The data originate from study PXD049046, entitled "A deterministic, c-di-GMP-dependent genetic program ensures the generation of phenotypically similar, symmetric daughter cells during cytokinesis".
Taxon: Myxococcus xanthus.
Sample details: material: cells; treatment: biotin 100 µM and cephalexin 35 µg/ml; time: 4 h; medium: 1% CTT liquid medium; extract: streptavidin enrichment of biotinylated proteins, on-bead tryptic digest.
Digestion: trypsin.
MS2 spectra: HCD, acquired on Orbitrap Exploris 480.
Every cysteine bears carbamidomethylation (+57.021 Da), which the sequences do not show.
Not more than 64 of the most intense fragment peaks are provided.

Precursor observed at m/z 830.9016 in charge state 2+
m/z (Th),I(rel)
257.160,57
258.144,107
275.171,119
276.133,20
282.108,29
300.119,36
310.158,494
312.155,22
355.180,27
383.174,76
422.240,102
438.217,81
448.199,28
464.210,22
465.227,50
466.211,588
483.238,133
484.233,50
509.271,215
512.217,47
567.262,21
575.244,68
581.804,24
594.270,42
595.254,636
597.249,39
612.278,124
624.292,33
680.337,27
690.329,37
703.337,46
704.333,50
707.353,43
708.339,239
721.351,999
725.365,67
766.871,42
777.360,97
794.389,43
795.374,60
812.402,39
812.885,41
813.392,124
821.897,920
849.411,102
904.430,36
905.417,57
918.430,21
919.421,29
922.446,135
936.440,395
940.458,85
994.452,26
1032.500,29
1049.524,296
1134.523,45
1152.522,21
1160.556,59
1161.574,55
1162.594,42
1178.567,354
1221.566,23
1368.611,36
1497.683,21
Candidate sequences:
- QK(bio)ELSQPDSFQK, 90%
Molecular formula: C72H113N19O24S; Calculated mass: 1659.7927 Da; Explained intensity: 81%; Cleavages seen: 10 of 11; Precursor neutral mass: 1659.789 Da; Order not fixed by the main ion series: Q11-K12
Peak identities: 275.171 y2 | 422.240 y3 | 509.271 y4 | 624.292 y5 | 721.351 y6 | 849.411 y7 | 936.440 y8 | 1049.524 y9 | 1178.567 y10 | 766.871 y11^2 | 483.238 b2 | 612.278 b3 | 725.365 b4 | 812.402 b5 | 940.458 b6 | 1152.522 b8 | 257.160 y2-H2O | 258.144 y2-NH3 | 703.337 y6-H2O | 918.430 y8-H2O | 919.421 y8-NH3 | 1032.500 y9-NH3 | 1160.556 y10-H2O | 465.227 b2-H2O | 466.211 b2-NH3 | 594.270 b3-H2O | 595.254 b3-NH3 | 707.353 b4-H2O | 708.339 b4-NH3 | 794.389 b5-H2O | 795.374 b5-NH3 | 922.446 b6-H2O | 1134.523 b8-H2O | 1221.566 b9-H2O | 1368.611 b10-H2O | 821.897 prec-H2O^2 | 276.133 int. FQ | 282.108 int. PDS-H2O | 300.119 int. PDS | 575.244 int. PDSFQ